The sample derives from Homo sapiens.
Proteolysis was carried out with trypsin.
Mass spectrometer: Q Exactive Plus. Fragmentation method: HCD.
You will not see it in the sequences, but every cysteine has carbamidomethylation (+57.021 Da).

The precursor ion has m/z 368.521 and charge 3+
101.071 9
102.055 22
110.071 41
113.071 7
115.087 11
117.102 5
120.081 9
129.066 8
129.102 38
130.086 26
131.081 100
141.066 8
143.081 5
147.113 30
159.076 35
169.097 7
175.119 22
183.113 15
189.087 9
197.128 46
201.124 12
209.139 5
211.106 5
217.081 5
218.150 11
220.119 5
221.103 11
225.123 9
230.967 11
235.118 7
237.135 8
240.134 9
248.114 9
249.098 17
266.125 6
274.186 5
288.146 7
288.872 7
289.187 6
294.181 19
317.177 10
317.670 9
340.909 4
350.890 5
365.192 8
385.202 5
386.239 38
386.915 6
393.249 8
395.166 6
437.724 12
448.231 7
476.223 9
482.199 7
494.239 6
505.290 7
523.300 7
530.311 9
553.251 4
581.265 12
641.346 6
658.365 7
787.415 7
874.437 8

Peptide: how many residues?
Length: 10 residues.

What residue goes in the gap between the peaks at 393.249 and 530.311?
The peaks are 137.062 apart, matching histidine (H) with residue mass 137.059.

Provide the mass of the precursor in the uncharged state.
1102.541 Da. Working: subtract the proton mass 1.00728 from the m/z, then multiply by 3.

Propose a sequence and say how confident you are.
  SAASEQHVFK, high, 99%

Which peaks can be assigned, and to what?
147.113,y1
294.181,y2
393.249,y3
197.128,y3++
530.311,y4
658.365,y5
787.415,y6
874.437,y7
437.724,y7++
159.076,b2
129.102,y1-H2O
130.086,y1-NH3
641.346,y5-NH3
385.202,y6-H2O++
141.066,b2-H2O
131.081,a2
115.087,int(AA-CO)
143.081,int(AA)
189.087,int(SE-CO)
209.139,int(HV-CO)
217.081,int(SE)
237.135,int(HV)
266.125,int(QH)
365.192,int(QHV)
395.166,int(EQH)
482.199,int(SEQH)
494.239,int(EQHV)
101.071,immonium Q
102.055,immonium E
110.071,immonium H
120.081,immonium F

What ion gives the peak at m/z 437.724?
At m/z 437.724 the ion is y7++, which denotes the last 7 residues (SEQHVFK), charge 2+.

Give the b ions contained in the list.
b2.

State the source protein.
Pre-mRNA-splicing factor ATP-dependent RNA helicase PRP16 (DHX38, Q92620), residues 31 to 40.